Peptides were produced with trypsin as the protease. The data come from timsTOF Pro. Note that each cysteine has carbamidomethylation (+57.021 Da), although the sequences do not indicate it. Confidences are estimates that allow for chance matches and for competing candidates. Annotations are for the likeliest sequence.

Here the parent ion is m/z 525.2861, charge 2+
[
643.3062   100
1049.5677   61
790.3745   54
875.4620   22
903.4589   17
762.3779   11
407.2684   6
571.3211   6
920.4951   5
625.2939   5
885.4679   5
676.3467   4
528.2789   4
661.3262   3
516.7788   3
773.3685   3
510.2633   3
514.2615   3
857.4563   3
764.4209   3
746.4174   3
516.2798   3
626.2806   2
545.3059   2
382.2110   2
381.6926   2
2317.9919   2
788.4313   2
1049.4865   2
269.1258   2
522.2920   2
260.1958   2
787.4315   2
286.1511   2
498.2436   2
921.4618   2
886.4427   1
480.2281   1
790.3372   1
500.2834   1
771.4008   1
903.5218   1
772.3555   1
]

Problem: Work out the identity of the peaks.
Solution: y2 +LK (260.1958); y3 +F (407.2684); y4 +D (522.2920); y6 +LE (764.4209); b2 +ER (286.1511); b4 +LE (528.2789); b5 +D (643.3062); b6 +F (790.3745); b7 +L (903.4589); b2-NH3 (269.1258); b3-NH3 (382.2110); b4-H2O (510.2633); b5-H2O (625.2939); b5-NH3 (626.2806); a4 (500.2834); a6 (762.3779); a7 (875.4620); p-H2O 2+ (516.2798); p (1049.5677); RLED internal (514.2615); p-H2O 2+ isotope (516.7788)

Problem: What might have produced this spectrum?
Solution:
#1 ERLEDFLK, probability 99%

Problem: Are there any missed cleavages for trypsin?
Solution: The number of missed sites is 1: after R2.

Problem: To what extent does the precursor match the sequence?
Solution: By calculation the m/z is 525.2849, which means an error of +2.2 ppm.

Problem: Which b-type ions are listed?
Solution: b2, b4, b5, b6 and b7.

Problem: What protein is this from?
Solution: alpha-1,2-Mannosidase (IZO911_LOCUS10390, A0A813X7R1, Adineta steineri), residues 250 to 257 (other genes whose proteins hold it: 14).